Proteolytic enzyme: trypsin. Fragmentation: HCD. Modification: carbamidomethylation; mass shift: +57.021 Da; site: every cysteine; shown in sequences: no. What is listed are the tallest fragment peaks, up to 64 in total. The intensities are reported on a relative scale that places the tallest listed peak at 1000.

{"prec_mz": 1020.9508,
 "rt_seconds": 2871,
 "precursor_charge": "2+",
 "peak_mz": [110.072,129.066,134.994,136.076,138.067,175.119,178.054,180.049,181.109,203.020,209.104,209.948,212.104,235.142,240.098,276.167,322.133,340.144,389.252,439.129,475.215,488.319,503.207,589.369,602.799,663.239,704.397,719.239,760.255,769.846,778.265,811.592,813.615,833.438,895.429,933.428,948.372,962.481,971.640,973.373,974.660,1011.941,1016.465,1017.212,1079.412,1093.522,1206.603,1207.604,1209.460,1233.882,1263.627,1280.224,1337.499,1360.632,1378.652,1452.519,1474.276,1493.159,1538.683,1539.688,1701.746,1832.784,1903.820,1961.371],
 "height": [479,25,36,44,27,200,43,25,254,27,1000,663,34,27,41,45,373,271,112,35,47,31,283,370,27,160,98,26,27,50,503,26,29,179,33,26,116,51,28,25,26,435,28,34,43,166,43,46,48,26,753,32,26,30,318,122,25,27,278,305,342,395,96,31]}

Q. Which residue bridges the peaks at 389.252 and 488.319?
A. A residue mass of 99.068, that of valine (V), matches the observed gap of 99.067.

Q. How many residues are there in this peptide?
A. The peptide is 17 residues long.

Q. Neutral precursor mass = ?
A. 2039.887 Da, i.e. (m/z − 1.00728) × 2.

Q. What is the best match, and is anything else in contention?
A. HAMYCN(+0.98)GLMEEDTVLTR (0.99)

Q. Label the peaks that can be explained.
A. {"H immonium": 110.072, "Y immonium": 136.076, "y(1)": 175.119, "a(2)": 181.109, "b(2)": 209.104, "y(2)": 276.167, "b(3)-H2O": 322.133, "b(3)": 340.144, "y(3)": 389.252, "YCN(+0.98) internal": 439.129, "a(4)": 475.215, "y(4)": 488.319, "b(4)": 503.207, "y(5)": 589.369, "b(5)": 663.239, "y(6)": 704.397, "b(6)-H2O": 760.255, "y(13)²⁺": 769.846, "b(6)": 778.265, "y(7)": 833.438, "b(8)": 948.372, "y(8)": 962.481, "p-H2O²⁺": 1011.941, "b(9)": 1079.412, "y(9)": 1093.522, "y(10)": 1206.603, "y(10)+i": 1207.604, "y(11)": 1263.627, "b(11)": 1337.499, "y(12)-H2O": 1360.632, "y(12)": 1378.652, "b(12)": 1452.519, "y(13)": 1538.683, "y(13)+i": 1539.688, "y(14)": 1701.746, "y(15)": 1832.784, "y(16)": 1903.820}

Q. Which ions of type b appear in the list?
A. b2, b3, b4, b5, b6, b8, b9, b11 and b12.